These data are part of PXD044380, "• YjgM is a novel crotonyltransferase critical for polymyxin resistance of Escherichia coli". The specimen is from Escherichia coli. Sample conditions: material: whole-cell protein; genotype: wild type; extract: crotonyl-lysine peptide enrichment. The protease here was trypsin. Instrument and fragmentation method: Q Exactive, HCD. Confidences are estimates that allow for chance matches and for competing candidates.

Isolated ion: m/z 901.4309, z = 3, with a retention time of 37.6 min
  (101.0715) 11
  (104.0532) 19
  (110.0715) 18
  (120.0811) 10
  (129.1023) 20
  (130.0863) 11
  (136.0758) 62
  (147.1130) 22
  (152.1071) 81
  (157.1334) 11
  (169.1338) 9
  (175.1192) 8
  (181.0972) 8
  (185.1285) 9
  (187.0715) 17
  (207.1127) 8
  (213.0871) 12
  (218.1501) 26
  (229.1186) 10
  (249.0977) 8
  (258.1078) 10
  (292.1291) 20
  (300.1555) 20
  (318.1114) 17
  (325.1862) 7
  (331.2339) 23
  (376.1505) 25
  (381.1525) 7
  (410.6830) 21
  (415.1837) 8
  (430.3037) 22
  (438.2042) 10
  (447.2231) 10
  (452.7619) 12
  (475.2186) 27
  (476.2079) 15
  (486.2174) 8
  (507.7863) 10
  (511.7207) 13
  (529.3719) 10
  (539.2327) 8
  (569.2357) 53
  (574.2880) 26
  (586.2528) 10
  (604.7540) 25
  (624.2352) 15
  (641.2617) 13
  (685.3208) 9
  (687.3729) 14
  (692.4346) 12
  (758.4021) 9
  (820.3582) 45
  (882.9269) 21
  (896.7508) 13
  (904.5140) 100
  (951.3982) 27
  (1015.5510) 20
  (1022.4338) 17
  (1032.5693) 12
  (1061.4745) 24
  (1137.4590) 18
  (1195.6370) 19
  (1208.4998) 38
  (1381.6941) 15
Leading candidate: NEHDQK(+68.03)MADAIDAYQPDYVVLAK (0.99)
Modified residues: crotonylation on K6 | Formula: C119H180N30O40S | Theoretical neutral mass: 2701.2694 Da | Cleavages seen: 17 of 22 | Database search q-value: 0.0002 | Source protein: Formyltetrahydrofolate deformylase (purU, P37051) | Species: Escherichia coli | Measured neutral mass: 2701.271 Da
Annotated peaks:
  (101.0715) 11 <imm. Q>
  (104.0532) 19 <imm. M>
  (110.0715) 18 <imm. H>
  (120.0811) 10 <?>
  (129.1023) 20 <y1-H2O>
  (130.0863) 11 <y1-NH3>
  (136.0758) 62 <imm. Y>
  (147.1130) 22 <y1>
  (152.1071) 81 <?>
  (157.1334) 11 <int(AI-CO)>
  (169.1338) 9 <?>
  (175.1192) 8 <?>
  (181.0972) 8 <?>
  (185.1285) 9 <int(AI)>
  (187.0715) 17 <int(AD)>
  (207.1127) 8 <?>
  (213.0871) 12 <int(PD)>
  (218.1501) 26 <y2>
  (229.1186) 10 <int(ID)>
  (249.0977) 8 <?>
  (258.1078) 10 <int(ADA)>
  (292.1291) 20 <int(YQ)>
  (300.1555) 20 <int(DAI)>
  (318.1114) 17 <int(MAD)>
  (325.1862) 7 <int(QK(+68.03))>
  (331.2339) 23 <y3>
  (376.1505) 25 <int(PDY)>
  (381.1525) 7 <b3>
  (410.6830) 21 <b6^2+>
  (415.1837) 8 <int(DAID)>
  (430.3037) 22 <y4>
  (438.2042) 10 <?>
  (447.2231) 10 <?>
  (452.7619) 12 <y8^2+>
  (475.2186) 27 <int(PDYV)>
  (476.2079) 15 <b7^2+>
  (486.2174) 8 <?>
  (507.7863) 10 <y9-H2O^2+>
  (511.7207) 13 <b8^2+>
  (529.3719) 10 <y5>
  (539.2327) 8 <?>
  (569.2357) 53 <b9^2+>
  (574.2880) 26 <int(PDYVV)>
  (586.2528) 10 <?>
  (604.7540) 25 <b10^2+>
  (624.2352) 15 <b5>
  (641.2617) 13 <?>
  (685.3208) 9 <?>
  (687.3729) 14 <int(PDYVVL)>
  (692.4346) 12 <y6>
  (758.4021) 9 <?>
  (820.3582) 45 <b6>
  (882.9269) 21 <?>
  (896.7508) 13 <?>
  (904.5140) 100 <y8>
  (951.3982) 27 <b7>
  (1015.5510) 20 <y9-NH3>
  (1022.4338) 17 <b8>
  (1032.5693) 12 <y9>
  (1061.4745) 24 <?>
  (1137.4590) 18 <b9>
  (1195.6370) 19 <y10>
  (1208.4998) 38 <b10>
  (1381.6941) 15 <y12>